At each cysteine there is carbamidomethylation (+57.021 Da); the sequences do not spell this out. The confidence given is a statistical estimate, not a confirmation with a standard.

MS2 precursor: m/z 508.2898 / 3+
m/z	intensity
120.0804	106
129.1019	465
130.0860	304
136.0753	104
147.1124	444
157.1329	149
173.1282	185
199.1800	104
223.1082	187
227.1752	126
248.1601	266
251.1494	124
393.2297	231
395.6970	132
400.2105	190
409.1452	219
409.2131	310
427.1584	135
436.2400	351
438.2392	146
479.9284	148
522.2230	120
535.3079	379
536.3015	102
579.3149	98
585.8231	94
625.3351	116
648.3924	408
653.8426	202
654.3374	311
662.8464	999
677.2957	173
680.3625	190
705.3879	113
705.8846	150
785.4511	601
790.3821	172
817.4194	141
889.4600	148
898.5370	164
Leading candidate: LLS(-h2o)GGNTLHLVSTTK (70%) or LLSGGNT(-h2o)LHLVSTTK (15%)
Explained peaks under the best match: 147.1124 is y1 | 248.1601 is y2 | 436.2400 is y4 | 535.3079 is y5 | 648.3924 is y6 | 785.4511 is y7 | 393.2297 is y7²⁺ | 898.5370 is y8 | 585.8231 is y11²⁺ | 705.3879 is y14²⁺ | 227.1752 is b2 | 625.3351 is b7 | 438.2392 is b9²⁺ | 129.1019 is y1-H2O | 130.0860 is y1-NH3 | 579.3149 is b12-NH3²⁺ | 680.3625 is b14-NH3²⁺ | 199.1800 is a2 | 251.1494 is internal-LH | 705.8846 is y14²⁺+i

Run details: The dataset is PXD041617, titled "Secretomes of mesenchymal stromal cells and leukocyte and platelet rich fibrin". Species: Homo sapiens. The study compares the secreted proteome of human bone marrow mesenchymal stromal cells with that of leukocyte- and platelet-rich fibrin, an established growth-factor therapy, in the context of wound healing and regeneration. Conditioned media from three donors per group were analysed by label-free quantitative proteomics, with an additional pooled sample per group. Sample conditions: material: L-PRF conditioned medium; extract: conditioned medium, 3 kDa ultrafiltration. enzyme=trypsin. Fragmentation by HCD; spectra measured on LTQ Orbitrap Elite.